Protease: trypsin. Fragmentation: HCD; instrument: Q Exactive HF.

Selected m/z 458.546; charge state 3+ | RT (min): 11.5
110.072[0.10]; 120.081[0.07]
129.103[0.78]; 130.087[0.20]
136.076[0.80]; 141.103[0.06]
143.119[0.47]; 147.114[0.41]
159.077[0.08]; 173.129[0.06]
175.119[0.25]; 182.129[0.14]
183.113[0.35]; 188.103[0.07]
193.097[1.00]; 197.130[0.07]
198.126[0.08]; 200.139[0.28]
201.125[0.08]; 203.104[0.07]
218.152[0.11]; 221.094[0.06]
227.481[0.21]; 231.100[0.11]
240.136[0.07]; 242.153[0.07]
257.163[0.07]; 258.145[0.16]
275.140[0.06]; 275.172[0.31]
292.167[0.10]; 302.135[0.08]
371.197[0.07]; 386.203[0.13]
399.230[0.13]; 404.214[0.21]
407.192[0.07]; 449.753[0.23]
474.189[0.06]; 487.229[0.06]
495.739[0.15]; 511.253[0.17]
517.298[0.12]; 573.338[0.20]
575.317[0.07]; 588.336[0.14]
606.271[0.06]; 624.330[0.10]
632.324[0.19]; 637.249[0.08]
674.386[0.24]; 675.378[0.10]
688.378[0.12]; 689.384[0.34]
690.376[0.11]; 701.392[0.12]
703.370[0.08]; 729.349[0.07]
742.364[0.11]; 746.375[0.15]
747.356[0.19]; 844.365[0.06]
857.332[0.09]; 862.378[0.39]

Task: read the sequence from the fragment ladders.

The uncharged mass of the precursor at m/z 458.546 (3+) is 1372.616 Da.

y series, read from the C-terminus, starting from water plus a proton (19.018):
y1 147.114: +128.096 = K
y2 218.152: +71.038 = A
y3 275.172: +57.020 = G
y4 404.214: +129.042 = E
y5 517.298: +113.084 = L/I
y6 632.324: +115.026 = D
y7 747.356: +115.032 = possibly D
y8 862.378: +115.022 = D
What remains between the final y ion and the whole peptide (MH+)? 511.25 = a gap that this step does not resolve

The b-ion series, read from the N-terminus, with a start of 1.007 (one proton):
b2 221.094: +220.087 = possibly G + Y (order not shown)
b? 857.332: +636.238 = a gap that this step does not resolve

Joining the ladders at b 221.094 and y 862.378: 291.16 = possibly K + Y (order not shown)

Putting the steps together: [220.087 Da][291.16 Da]D[115.032 Da]DLEGAK. This is not a full sequence. L stands for leucine or isoleucine, which have the same mass.

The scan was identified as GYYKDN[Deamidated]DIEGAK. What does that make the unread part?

GY weighs 220.085, for the gap of 220.087.
YK weighs 291.158, for the gap of 291.16.
N[Deamidated] weighs 115.027, for the gap of 115.032.
Calculated mass 1372.615 Da; observed 1372.616 Da.

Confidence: firm, 98%
Explained peaks:
129.103,y1-H2O
130.087,y1-NH3
136.076,immonium Y
147.114,y1
193.097,a2
200.139,y2-H2O
201.125,y2-NH3
218.152,y2
221.094,b2
257.163,y3-H2O
258.145,y3-NH3
275.172,y3
292.167,int(YK)
386.203,y4-H2O
404.214,y4
407.192,int(YKD)
487.229,y9-NH3^2
495.739,y9^2
517.298,y5
632.324,y6
729.349,y7-H2O
747.356,y7
844.365,y8-H2O
857.332,b7
862.378,y8